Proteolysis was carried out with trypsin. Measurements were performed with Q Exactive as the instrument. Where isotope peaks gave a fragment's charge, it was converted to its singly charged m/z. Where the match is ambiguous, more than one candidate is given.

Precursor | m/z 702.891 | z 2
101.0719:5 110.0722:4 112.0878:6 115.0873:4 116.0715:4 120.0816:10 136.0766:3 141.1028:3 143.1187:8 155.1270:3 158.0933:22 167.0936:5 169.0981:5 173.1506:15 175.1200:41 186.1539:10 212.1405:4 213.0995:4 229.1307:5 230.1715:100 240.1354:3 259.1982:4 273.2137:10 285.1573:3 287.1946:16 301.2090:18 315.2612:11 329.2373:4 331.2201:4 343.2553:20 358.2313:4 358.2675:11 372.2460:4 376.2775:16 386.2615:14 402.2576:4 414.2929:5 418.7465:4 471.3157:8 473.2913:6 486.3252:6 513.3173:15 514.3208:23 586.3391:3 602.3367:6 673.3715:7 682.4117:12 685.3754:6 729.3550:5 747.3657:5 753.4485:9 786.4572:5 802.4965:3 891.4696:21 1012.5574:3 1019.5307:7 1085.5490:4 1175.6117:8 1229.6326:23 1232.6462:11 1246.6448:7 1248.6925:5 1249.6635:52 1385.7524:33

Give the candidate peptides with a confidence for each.
(tmt)-GVQPAATASFAR [high]

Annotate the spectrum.
230.1715 = whole tag; 175.1200 = y1; 514.3208 = b3; 158.0933 = y1-17; 891.4696 = y9; 287.1946 = b1; 386.2615 = b2; 682.4117 = b5; 358.2675 = a2; 120.0816 = F immonium; 753.4485 = b6; 1019.5307 = y10; 486.3252 = a3; 112.0878 = R-17 immonium; 229.1307 = y2-17; 101.0719 = Q immonium; 259.1982 = a1; 240.1354 = int. PAA; 1012.5574 = b9

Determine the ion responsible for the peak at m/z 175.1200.
The peak at m/z 175.1200 is the ion y1, which here means the last residue (R), charge 1+.

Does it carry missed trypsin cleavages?
Count: 0.

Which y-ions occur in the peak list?
y1, y9 and y10.

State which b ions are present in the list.
b1, b2, b3, b5, b6 and b9.